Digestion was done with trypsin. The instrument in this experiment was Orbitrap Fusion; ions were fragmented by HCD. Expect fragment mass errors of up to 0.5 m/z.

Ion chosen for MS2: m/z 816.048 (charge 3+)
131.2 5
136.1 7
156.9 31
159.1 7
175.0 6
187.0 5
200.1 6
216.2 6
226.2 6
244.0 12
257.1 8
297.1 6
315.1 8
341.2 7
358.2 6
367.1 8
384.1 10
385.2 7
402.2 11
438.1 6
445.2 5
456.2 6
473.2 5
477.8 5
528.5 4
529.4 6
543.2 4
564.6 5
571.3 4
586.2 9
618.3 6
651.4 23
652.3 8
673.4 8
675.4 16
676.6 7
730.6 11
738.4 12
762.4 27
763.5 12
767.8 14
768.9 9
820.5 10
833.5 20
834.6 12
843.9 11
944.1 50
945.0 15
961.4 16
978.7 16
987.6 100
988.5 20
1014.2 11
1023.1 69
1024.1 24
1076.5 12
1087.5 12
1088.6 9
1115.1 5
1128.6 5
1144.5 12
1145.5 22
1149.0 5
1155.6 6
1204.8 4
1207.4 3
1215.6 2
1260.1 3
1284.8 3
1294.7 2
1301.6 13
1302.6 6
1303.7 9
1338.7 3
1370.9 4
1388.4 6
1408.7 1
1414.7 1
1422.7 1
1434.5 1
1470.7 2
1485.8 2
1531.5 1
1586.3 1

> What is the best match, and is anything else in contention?
ASNEASGGSRLDPQDQASGGSWIR - firm, 99%

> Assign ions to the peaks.
175.0	y1
618.3	y5
675.4	y6
762.4	y7
833.5	y8
961.4	y9
1076.5	y10
1301.6	y12
651.4	y12++
843.9	y15++
944.1	y18++
987.6	y19++
1023.1	y20++
1087.5	y21++
1144.5	y22++
402.2	b4
473.2	b5
1145.5	b12
1485.8	b15
1014.2	y20-H2O++
384.1	b4-H2O
456.2	b5-NH3
131.2	a2
445.2	a5
978.7	y19-H2O++ or b21-NH3++
763.5	y7 13C
834.6	y8 13C
1302.6	y12 13C

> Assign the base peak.
m/z 987.6 = y19++; the last 19 residues (SGGSRLDPQDQASGGSWIR), charge 2+.